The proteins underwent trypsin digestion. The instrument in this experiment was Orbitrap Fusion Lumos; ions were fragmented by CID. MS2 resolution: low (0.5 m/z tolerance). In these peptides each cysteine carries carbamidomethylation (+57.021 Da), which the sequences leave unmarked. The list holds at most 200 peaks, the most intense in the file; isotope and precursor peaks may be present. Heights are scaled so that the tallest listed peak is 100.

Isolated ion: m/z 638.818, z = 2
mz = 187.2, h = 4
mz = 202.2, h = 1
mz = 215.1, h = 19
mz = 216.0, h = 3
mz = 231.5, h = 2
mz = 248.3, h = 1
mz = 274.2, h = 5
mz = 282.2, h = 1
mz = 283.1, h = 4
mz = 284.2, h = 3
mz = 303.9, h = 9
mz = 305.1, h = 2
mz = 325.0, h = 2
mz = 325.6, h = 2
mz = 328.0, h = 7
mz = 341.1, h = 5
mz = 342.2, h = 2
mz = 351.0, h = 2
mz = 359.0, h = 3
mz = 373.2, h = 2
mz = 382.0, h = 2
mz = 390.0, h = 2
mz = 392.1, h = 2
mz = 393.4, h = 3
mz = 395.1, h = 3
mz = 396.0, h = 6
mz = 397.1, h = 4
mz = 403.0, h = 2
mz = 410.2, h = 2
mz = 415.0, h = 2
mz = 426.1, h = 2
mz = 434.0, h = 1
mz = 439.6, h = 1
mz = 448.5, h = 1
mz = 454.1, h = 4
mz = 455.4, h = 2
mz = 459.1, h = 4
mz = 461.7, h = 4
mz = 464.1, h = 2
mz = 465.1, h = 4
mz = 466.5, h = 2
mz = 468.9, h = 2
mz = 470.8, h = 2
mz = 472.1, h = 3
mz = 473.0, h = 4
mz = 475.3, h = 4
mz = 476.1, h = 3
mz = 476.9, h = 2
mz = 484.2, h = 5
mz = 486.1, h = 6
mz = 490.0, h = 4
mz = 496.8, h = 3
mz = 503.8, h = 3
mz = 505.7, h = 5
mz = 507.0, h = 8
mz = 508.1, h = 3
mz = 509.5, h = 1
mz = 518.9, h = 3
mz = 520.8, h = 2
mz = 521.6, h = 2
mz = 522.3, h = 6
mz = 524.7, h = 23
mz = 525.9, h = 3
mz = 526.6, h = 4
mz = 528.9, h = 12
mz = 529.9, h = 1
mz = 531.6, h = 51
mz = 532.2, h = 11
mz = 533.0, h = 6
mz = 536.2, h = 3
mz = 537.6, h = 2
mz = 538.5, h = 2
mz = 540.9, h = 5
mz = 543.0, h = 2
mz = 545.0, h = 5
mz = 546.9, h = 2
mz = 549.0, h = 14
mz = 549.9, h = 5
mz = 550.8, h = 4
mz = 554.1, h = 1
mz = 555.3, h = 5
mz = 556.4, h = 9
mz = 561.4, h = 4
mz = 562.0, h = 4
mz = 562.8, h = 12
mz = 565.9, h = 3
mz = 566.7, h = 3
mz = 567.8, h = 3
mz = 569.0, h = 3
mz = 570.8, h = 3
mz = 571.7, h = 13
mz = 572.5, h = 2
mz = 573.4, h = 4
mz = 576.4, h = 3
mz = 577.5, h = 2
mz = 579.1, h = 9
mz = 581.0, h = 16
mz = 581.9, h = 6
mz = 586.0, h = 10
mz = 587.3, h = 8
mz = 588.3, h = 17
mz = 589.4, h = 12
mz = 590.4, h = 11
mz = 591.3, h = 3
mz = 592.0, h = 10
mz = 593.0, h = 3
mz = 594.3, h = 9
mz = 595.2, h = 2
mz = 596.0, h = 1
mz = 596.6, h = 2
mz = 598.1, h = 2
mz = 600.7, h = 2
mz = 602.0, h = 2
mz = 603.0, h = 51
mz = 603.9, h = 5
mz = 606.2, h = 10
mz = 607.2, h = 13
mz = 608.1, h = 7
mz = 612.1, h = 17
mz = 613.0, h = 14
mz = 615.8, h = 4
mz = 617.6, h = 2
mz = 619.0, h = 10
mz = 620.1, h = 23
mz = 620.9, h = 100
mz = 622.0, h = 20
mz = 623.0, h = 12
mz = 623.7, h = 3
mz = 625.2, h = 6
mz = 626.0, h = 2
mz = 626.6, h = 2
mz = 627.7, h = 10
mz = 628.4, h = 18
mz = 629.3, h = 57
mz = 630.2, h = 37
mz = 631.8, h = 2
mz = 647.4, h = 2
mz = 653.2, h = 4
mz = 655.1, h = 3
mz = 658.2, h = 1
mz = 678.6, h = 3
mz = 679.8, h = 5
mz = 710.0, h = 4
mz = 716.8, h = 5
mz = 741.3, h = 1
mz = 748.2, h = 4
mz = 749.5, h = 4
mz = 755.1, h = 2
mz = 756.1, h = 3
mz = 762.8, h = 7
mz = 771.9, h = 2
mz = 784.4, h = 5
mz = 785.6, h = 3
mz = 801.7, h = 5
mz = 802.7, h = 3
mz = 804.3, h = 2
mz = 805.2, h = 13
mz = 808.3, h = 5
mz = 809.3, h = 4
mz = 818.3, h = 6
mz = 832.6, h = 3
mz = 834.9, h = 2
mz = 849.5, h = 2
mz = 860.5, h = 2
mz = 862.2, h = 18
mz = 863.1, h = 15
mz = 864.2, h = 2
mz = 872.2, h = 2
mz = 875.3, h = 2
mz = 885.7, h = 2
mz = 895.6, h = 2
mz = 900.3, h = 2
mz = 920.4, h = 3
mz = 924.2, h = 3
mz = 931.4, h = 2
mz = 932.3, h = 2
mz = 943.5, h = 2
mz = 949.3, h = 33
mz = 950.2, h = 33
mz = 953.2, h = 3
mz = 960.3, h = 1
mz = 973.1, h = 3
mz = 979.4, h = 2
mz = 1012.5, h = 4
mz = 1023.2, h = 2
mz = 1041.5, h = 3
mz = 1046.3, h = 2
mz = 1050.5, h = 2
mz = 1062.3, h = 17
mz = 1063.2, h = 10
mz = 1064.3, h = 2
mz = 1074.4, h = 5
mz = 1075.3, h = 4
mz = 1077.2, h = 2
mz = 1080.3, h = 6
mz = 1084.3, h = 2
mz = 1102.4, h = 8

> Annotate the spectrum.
[(215.1, "b2+"), (274.2, "y2+"), (459.1, "y4+"), (472.1, "b5+"), (531.6, "y10++"), (588.3, "y5+ or y11++"), (805.2, "y7+"), (818.3, "b8+"), (862.2, "y8+"), (949.3, "y9+"), (1062.3, "y10+"), (1063.2, "y10+ iso1"), (1102.4, "b11+")]

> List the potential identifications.
TLISGGCEGQVR
Match probability: 99%

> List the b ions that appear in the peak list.
b2, b5, b8 and b11.

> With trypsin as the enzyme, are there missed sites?
No missed cleavages.

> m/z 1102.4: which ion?
The annotation at m/z 1102.4 is b11+, which stands for the first 11 residues (TLISGGCEGQV), charge 1+.